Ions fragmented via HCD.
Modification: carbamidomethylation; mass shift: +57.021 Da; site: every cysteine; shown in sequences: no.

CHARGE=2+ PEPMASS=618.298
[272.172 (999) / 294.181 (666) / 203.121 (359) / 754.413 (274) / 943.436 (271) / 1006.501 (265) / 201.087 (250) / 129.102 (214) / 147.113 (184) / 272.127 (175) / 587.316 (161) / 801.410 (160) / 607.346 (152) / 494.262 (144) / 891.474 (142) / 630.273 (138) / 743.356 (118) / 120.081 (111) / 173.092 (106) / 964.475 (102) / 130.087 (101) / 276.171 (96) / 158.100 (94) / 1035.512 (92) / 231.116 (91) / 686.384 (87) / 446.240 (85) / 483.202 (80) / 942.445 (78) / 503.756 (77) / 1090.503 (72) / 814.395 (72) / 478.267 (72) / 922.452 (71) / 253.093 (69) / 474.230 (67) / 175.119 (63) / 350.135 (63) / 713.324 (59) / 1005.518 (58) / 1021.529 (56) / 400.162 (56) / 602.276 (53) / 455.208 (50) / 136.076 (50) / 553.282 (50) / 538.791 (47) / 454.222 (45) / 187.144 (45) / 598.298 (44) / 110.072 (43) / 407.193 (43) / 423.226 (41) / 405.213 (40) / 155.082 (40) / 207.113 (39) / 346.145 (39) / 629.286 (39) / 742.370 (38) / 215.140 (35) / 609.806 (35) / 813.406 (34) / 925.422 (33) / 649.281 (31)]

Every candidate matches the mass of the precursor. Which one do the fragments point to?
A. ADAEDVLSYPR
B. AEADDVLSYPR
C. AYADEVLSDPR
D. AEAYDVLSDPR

AEAYDVLSDPR, option D.

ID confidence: 0.99
Ions assigned: y2 = 272.172, b2 = 201.087, b3 = 272.127, y5 = 587.316, y7 = 801.410, a2 = 173.092, y8 = 964.475, y9 = 1035.512, y6 = 686.384, y4 = 474.230, y1 = 175.119, AYD internal = 350.135, imm Y = 136.076, b6 = 649.281